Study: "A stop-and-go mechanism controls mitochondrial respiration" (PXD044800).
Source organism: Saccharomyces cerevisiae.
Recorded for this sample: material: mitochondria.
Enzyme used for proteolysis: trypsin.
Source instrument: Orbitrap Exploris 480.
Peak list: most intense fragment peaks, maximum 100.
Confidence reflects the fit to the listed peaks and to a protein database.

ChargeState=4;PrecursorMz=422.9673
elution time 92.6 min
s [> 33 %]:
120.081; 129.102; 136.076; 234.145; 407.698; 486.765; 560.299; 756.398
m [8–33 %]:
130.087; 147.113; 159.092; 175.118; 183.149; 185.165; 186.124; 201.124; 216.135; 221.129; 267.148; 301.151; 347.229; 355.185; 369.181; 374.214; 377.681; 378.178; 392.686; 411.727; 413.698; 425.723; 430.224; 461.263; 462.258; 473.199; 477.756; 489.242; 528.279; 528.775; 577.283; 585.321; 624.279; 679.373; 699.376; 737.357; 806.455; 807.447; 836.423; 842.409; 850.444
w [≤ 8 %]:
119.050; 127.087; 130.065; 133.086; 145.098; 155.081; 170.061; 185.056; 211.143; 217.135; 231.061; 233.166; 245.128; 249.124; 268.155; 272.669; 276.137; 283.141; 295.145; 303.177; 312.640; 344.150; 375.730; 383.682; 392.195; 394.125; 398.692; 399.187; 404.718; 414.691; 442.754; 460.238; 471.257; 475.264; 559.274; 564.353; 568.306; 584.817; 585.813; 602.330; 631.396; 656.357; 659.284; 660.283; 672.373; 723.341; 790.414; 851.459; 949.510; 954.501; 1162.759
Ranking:
1. DN(deam)GKHALIVYDDLSK 95%
Theoretical neutral mass: 1687.8417 Da
Bonds covered: 10 of 14
Protein's organism: Saccharomyces cerevisiae
Residues the ladder does not order: D1-N2, G3-A6
Assignments:
- 129.102: y_1-H2O+
- 130.087: y_1-NH3+
- 136.076: imm Y
- 147.113: y_1+
- 216.135: y_2-H2O+
- 231.061: b_2+
- 234.145: y_2+
- 301.151: N(deam)GK internal
- 312.640: b_6++
- 347.229: y_3+
- 369.181: b_7++
- 394.125: YDD internal
- 425.723: b_8++
- 462.258: y_4+
- 475.264: b_9++
- 559.274: y_5-H2O+
- 560.299: y_10-NH3++
- 577.283: y_5+
- 624.279: b_6+
- 737.357: b_7+
- 850.444: b_8+
- 949.510: b_9+